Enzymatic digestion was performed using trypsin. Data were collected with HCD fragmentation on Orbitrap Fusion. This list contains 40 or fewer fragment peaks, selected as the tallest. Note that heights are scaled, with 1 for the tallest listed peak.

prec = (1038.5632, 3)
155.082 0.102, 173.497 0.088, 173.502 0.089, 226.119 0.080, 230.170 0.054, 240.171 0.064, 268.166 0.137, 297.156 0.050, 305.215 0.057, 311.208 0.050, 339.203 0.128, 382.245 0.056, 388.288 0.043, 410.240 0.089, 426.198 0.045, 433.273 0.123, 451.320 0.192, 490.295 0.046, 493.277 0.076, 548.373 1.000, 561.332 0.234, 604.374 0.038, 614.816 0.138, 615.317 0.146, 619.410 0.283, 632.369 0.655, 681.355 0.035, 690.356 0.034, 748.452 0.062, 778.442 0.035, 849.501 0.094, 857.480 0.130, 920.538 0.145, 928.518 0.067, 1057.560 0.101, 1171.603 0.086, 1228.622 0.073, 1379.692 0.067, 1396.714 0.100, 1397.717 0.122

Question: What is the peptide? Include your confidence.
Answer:
1. [TMTpro]-QGAAPQAENGPAPGLAATTSVATEAPK[TMTpro]	firm

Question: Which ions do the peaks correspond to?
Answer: 155.082 [internal-GP] | 226.119 [internal-PQ] | 268.166 [internal-PGL] | 297.156 [internal-APQ] | 305.215 [whole tag] | 339.203 [internal-APGL] | 410.240 [internal-PGLAA] | 426.198 [internal-PQAE] | 433.273 [b1] | 451.320 [y1] | 490.295 [b2] | 548.373 [y2] | 561.332 [b3] | 604.374 [a4] | 619.410 [y3] | 632.369 [b4] | 748.452 [y4] | 849.501 [y5] | 857.480 [b6] | 920.538 [y6] | 928.518 [b7] | 1057.560 [b8] | 1171.603 [b9] | 1228.622 [b10] | 1379.692 [b12-NH3] | 1396.714 [b12] | 1397.717 [b12 isotope]

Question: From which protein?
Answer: Spliceosome associated factor 3, U4/U6 recycling protein (Sart3, D3ZAS8), residues 939 to 965.

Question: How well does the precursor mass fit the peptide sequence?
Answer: Calculation gives m/z 1038.5623, hence an error of +0.9 ppm.